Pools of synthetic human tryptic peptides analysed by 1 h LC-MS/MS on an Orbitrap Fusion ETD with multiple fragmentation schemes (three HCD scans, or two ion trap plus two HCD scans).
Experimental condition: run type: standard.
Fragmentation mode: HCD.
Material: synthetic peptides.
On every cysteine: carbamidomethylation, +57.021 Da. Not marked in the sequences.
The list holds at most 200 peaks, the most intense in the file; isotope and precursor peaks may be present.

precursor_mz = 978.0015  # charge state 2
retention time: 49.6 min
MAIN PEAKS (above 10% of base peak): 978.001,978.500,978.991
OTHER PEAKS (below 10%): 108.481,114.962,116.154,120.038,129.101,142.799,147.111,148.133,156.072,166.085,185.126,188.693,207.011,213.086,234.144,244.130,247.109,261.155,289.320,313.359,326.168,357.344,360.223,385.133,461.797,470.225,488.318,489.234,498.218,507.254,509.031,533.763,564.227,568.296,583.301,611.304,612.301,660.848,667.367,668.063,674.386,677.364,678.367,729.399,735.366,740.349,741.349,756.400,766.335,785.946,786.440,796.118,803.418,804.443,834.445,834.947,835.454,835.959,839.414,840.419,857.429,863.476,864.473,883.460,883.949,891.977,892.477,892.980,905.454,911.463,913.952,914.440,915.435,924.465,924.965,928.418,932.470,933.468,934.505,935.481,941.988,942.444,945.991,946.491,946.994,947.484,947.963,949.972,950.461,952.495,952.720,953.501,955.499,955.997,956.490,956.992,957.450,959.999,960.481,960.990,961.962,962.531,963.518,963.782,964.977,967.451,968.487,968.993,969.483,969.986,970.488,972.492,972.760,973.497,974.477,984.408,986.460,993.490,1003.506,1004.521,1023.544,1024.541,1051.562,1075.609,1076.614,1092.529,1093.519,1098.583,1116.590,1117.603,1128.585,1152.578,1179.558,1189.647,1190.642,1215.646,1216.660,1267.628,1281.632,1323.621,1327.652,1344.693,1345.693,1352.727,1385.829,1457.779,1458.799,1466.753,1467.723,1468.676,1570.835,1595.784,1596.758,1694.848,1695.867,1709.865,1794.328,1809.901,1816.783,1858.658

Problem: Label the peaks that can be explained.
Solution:
ion	m/z
y1	147.11
y2	261.16
y3	360.22
y4	488.32
y6	674.39
y7	803.42
y8	932.47
y9	1003.51
y10	1116.59
y11	1215.65
y12	1344.69
y13	1457.78
y13^2+	729.40
y14^2+	785.95
y16^2+	891.98
b4	385.13
b5	498.22
b6	611.30
b7	740.35
b8	839.41
b9	952.50
b10	1023.54
b11	1152.58
b12	1281.63
b15	1595.78
b16	1694.85
y1-H2O	129.10
y2-NH3	244.13
y8-H2O	914.44
y9-NH3	986.46
y10-H2O	1098.58
y12-NH3	1327.65
y15-H2O^2+	834.45
y15-NH3^2+	834.95
y16-NH3^2+	883.46
b9-H2O	934.51
a5	470.23
parent-H2O^2+	968.99
parent-NH3^2+	969.48
parent^2+	978.00
internal LA	185.13
internal DP	213.09
internal PDL	326.17
internal PDLLE	568.30
internal PDLLEV	667.37
b7 13C	741.35
y15-NH3^2+ 13C	835.45
y15-NH3^2+ 13C2	835.96
b8 13C	840.42
y16^2+ 13C	892.48
y16^2+ 13C2	892.98
y8-H2O 13C	915.44
y8 13C	933.47
b9 13C	953.50
parent-NH3^2+ 13C	969.99
parent-NH3^2+ 13C2	970.49
parent^2+ 13C	978.50
b10 13C	1024.54
y10 13C	1117.60
y12 13C	1345.69

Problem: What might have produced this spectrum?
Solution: GDPDLLEVLAEEGEKVNK (very high)

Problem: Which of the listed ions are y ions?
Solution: y1, y2, y3, y4, y6, y7, y8, y9, y10, y11, y12, y13, y14 and y16.

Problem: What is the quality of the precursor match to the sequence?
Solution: Taking 978.0020 as the calculated m/z, the error equals -0.5 ppm.

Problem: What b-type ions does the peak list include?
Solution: b4, b5, b6, b7, b8, b9, b10, b11, b12, b15 and b16.

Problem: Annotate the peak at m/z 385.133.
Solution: m/z 385.133 is identified as b4, representing the first 4 residues (GDPD), charge 1+.